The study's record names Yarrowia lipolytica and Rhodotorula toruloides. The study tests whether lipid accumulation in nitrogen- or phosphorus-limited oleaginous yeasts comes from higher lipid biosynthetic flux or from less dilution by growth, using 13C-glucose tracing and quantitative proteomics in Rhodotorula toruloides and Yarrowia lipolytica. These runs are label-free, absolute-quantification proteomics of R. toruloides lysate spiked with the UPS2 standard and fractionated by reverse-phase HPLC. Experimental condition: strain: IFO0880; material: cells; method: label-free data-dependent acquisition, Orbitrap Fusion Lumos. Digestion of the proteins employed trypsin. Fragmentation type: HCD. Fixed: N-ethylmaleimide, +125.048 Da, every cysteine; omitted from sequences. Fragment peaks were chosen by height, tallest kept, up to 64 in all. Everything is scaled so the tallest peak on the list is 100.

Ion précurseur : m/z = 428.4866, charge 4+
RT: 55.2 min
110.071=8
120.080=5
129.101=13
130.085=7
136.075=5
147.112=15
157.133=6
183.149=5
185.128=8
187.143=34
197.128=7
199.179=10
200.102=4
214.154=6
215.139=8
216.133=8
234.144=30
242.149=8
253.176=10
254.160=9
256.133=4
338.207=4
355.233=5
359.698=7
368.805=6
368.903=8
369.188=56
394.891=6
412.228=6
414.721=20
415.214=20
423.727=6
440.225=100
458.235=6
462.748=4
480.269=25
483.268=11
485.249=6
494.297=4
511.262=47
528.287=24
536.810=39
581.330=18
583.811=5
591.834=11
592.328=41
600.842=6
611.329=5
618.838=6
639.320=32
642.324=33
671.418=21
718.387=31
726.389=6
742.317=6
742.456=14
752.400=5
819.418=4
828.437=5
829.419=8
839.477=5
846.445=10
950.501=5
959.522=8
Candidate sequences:
1) RPDAAQLLQHSFISK (secure)
Mods: none
Chemical formula: C76H123N23O22
Calculated mass: 1709.9213 Da
Error: -2.3 ppm
Explained intensity: 72%
Backbone bonds with an ion: 12 of 14
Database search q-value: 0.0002
Neutral mass: 1709.917 Da
Identified fragments:
y1 147.112
y2 234.144
y4 494.297
y5 581.330
y6 718.387
y6 2+ 359.698
y7 846.445
y7 2+ 423.727
y8 959.522
y8 2+ 480.269
y9 2+ 536.810
y10 2+ 600.842
b2 254.160
b3 369.188
b4 440.225
b5 511.262
b5 2+ 256.133
b6 639.320
b7 752.400
y1-H2O 129.101
y1-NH3 130.085
y2-H2O 216.133
y7-H2O 828.437
y7-NH3 829.419
y7-H2O 2+ 414.721
y7-NH3 2+ 415.214
y10-H2O 2+ 591.834
y10-NH3 2+ 592.328
a4 412.228
a5 483.268
a6 611.329
int AQ 200.102
int QL-CO 214.154
int QL 242.149
int QLL 355.233
int HSFI 485.249
H immonium 110.071
F immonium 120.080